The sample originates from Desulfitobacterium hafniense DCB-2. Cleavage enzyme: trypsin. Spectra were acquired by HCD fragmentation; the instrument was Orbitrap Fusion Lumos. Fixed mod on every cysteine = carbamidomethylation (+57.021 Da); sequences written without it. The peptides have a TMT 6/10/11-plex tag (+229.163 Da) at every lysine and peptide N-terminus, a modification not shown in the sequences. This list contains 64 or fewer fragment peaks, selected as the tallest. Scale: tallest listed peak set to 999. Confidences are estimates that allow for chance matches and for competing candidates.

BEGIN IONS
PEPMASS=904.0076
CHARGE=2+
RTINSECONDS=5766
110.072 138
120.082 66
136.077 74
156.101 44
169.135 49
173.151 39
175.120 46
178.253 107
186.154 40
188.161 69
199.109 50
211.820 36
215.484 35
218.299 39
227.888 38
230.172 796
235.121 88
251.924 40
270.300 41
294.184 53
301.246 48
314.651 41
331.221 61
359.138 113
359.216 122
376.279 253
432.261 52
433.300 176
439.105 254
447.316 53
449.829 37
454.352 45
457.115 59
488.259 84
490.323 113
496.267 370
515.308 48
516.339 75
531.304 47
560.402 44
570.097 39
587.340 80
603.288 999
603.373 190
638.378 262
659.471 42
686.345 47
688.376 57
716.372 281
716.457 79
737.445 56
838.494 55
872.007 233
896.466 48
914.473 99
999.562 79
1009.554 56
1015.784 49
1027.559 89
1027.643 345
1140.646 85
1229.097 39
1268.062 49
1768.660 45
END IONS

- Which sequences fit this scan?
  EEDIPTLLSM(+15.99)GK, probability 99%

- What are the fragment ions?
  376.279  y1
433.300  y2
359.216  b1
488.259  b2
603.288  b3
716.372  b4
914.473  b6
1027.559  b7
1140.646  b8
516.339  y3-CH4SO
603.373  y4-CH4SO
716.457  y5-CH4SO
1027.643  y8-CH4SO
896.466  b6-H2O
1009.554  b7-H2O
331.221  a1
688.376  a4
999.562  a7
872.007  precursor-CH4SO^2+
230.172  tag ion

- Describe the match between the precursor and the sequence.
  Calculated m/z 903.9998 implies an error of +8.6 ppm.

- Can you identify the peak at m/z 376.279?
  Peak at m/z 376.279, assigned y1: the last residue (K), charge 1+.